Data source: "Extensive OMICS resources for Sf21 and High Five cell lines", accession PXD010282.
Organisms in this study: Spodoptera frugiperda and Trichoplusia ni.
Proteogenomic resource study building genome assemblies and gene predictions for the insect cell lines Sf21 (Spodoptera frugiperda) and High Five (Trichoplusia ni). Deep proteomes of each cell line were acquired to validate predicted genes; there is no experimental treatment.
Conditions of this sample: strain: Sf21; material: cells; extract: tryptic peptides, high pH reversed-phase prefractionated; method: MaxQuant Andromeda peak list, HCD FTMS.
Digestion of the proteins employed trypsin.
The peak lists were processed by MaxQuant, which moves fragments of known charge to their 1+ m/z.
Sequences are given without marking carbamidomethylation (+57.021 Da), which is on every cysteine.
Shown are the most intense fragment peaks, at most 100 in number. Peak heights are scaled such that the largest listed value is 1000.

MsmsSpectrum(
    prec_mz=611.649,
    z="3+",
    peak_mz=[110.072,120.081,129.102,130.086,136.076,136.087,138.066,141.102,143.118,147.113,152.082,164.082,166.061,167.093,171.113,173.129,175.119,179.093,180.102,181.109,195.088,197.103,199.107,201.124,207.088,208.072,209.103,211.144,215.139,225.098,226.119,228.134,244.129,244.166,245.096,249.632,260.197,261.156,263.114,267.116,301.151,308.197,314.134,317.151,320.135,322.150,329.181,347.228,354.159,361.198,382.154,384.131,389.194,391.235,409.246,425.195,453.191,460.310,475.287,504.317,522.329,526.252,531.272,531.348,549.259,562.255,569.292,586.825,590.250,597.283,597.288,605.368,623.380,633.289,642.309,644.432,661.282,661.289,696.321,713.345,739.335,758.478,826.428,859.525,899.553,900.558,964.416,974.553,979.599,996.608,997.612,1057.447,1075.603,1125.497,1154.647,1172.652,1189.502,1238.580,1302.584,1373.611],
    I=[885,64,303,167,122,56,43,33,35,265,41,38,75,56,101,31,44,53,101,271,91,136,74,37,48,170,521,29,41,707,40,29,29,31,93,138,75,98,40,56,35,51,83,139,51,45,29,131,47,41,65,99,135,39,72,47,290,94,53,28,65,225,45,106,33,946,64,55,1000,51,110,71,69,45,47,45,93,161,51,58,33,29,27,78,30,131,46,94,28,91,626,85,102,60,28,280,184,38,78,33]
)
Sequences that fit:
* HAPM[Oxidation]HAPTDTNLALSLK - low, 55%
* H[Oxidation]APMHAPTDTNLALSLK - very low, 30%
* HAP[Oxidation]MHAPTDTNLALSLK - very low, 15%
Same sequence; the site is what is uncertain.
Peak identities (top candidate): 110.072 imm. H; 129.102 y1-H2O; 130.086 y1-NH3; 147.113 y1; 171.113 internal PT-CO; 173.129 internal LS-CO; 181.109 a2; 199.107 internal PT; 201.124 internal LS; 209.103 b2; 228.134 internal NL; 245.096 internal PM[Oxidation]; 260.197 y2; 314.134 internal PTD; 329.181 internal TNL; 347.228 y3; 382.154 internal PM[Oxidation]H; 389.194 b4-CH4SO; 425.195 a4; 453.191 b4; 460.310 y4; 526.252 b5-CH4SO; 531.348 y5; 562.255 a5; 586.825 y11++; 590.250 b5; 597.288 b6-CH4SO; 633.289 a6; 642.309 internal PTDTNL; 644.432 y6; 661.289 b6; 758.478 y7; 859.525 y8; 974.553 y9; 1057.447 b10-H2O; 1075.603 y10; 1154.647 y11-H2O; 1172.652 y11; 1189.502 b11; 1302.584 b12; 1373.611 b13